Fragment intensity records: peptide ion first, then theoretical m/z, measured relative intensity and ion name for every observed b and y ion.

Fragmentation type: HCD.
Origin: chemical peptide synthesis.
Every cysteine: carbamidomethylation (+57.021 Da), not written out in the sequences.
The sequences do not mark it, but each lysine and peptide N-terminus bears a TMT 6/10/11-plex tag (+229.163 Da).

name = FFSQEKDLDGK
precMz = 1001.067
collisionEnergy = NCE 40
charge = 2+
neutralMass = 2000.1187
1625.858 | 50 <b10> / 1340.725 | 110 <b7>
1225.698 | 40 <b6> / 1133.693 | 50 <y6>
868.440 | 90 <b5> / 776.435 | 80 <y5>
739.398 | 110 <b4> / 670.866 | 40 <b7++>
661.408 | 230 <y4> / 611.339 | 100 <b3>
548.324 | 110 <y3> / 524.307 | 180 <b2>
433.297 | 999 <y2> / 377.239 | 420 <b1>
376.276 | 310 <y1>

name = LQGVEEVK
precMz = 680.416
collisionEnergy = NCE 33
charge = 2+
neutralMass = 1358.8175
1017.578 | 350 <y7> / 984.556 | 230 <b7>
889.519 | 420 <y6> / 885.488 | 410 <b6>
832.498 | 110 <y5> / 756.445 | 290 <b5>
733.429 | 420 <y4> / 627.403 | 350 <b4>
604.387 | 320 <y3> / 528.334 | 240 <b3>
475.344 | 480 <y2> / 471.313 | 619 <b2>
376.276 | 739 <y1> / 343.254 | 999 <b1>

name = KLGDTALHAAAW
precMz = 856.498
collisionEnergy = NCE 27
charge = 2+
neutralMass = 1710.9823
1294.788 | 10 <b8> / 1157.729 | 180 <b7>
1044.645 | 60 <b6> / 973.608 | 10 <b5>
872.561 | 120 <b4> / 840.436 | 50 <y8>
754.453 | 939 <b11++> / 718.935 | 999 <b10++>
700.512 | 20 <b2> / 683.416 | 799 <b9++>
668.352 | 20 <y6> / 647.898 | 739 <b8++>
587.428 | 30 <b1> / 579.368 | 190 <b7++>
555.267 | 110 <y5> / 522.826 | 50 <b6++>
418.208 | 10 <y4> / 276.134 | 10 <y2>

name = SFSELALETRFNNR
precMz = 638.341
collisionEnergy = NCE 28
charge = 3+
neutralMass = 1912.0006
1106.593 | 80 <b8> / 869.952 | 120 <b13++>
864.466 | 140 <b6> / 812.930 | 40 <b12++>
798.910 | 30 <y13++> / 793.429 | 100 <b5>
725.376 | 20 <y12++> / 682.375 | 80 <b10++>
681.860 | 20 <y11++> / 680.345 | 280 <b4>
617.339 | 390 <y10++> / 560.797 | 30 <y9++>
550.273 | 80 <y4> / 525.278 | 20 <y8++>
468.736 | 20 <y7++> / 464.271 | 20 <b2>
404.215 | 999 <y6++> / 403.205 | 30 <y3>
317.202 | 40 <b1> / 289.162 | 10 <y2>
175.119 | 150 <y1>

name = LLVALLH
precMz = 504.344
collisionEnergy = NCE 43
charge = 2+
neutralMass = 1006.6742
739.528 | 120 <b5> / 626.444 | 739 <b4>
555.407 | 519 <b3> / 456.338 | 410 <b2>
343.254 | 260 <b1> / 269.161 | 80 <y2>
156.077 | 999 <y1>

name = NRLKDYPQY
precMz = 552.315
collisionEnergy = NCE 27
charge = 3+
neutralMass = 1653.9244
737.433 | 50 <b8++> / 624.877 | 70 <b6++>
570.256 | 320 <y4> / 543.345 | 999 <b5++>
485.832 | 20 <b4++> / 407.193 | 130 <y3>
310.140 | 30 <y2> / 250.661 | 10 <b2++>
182.081 | 60 <y1>

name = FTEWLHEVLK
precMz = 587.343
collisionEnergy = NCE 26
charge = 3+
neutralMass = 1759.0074
1043.551 | 20 <b6> / 906.492 | 609 <b5>
854.530 | 150 <y5> / 793.408 | 260 <b4>
717.471 | 649 <y4> / 692.877 | 130 <b9++>
636.335 | 519 <b8++> / 607.329 | 180 <b3>
588.428 | 470 <y3> / 586.801 | 999 <b7++>
577.350 | 110 <y7++> / 522.279 | 659 <b6++>
489.360 | 669 <y2> / 484.311 | 40 <y6++>
478.286 | 20 <b2> / 427.768 | 659 <y5++>
376.276 | 340 <y1>

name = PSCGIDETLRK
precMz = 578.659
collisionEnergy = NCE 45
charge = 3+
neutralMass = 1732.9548
1407.746 | 120 <y10> / 1358.694 | 20 <b10>
1320.714 | 50 <y9> / 1202.592 | 70 <b9>
1160.684 | 100 <y8> / 1103.662 | 20 <y7>
1089.508 | 60 <b8> / 990.578 | 90 <y6>
988.461 | 150 <b7> / 875.551 | 130 <y5>
859.418 | 549 <b6> / 744.391 | 180 <b5>
704.377 | 80 <y10++> / 679.850 | 20 <b10++>
660.861 | 50 <y9++> / 645.461 | 30 <y3>
631.307 | 679 <b4> / 580.845 | 40 <y8++>
574.286 | 250 <b3> / 552.335 | 20 <y7++>
532.377 | 30 <y2> / 495.793 | 20 <y6++>
438.279 | 460 <y5++> / 414.255 | 210 <b2>
376.276 | 999 <y1> / 373.758 | 150 <y4++>
327.223 | 20 <b1> / 323.234 | 40 <y3++>
266.692 | 30 <y2++>